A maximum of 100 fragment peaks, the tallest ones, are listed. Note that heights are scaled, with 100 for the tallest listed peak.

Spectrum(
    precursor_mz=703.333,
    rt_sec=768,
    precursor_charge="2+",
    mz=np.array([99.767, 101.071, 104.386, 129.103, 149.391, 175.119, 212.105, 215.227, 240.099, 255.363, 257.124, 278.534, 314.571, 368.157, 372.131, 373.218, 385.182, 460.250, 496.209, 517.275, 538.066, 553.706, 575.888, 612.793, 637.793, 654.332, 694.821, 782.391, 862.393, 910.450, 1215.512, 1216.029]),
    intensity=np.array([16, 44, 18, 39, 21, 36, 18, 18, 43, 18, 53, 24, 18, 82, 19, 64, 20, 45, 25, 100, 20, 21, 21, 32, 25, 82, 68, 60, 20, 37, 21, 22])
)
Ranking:
1) [Gln->pyro-Glu]-QQQQQQHGSPTR 0.99
Formula: C56H88N22O21
Monoisotopic mass: 1404.6494 Da
Matched intensity: 68%
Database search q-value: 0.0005
Taxon: Homo sapiens
Neutral mass: 1404.651 Da
Marked peaks: 101.071 is Q immonium | 175.119 is y1 | 212.105 is a2 | 240.099 is b2 | 257.124 is internal QQ | 368.157 is b3 | 373.218 is y3 | 385.182 is internal QQQ | 460.250 is y4 | 496.209 is b4 | 517.275 is y5 | 654.332 is y6 | 694.821 is precursor-NH3²⁺ | 782.391 is y7 | 910.450 is y8

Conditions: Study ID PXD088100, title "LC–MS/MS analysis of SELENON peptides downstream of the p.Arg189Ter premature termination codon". Sample species: Homo sapiens. Sample conditions: strain: HEK293; material: cultured cells; genotype: expressing wild-type SELENON (FLAG-tagged); treatment: sodium selenite; dose: 1 µM; extract: FLAG immunoprecipitation, gel-separated. Proteins were subjected to digestion with trypsin. Which instrument and fragmentation? Q Exactive and HCD.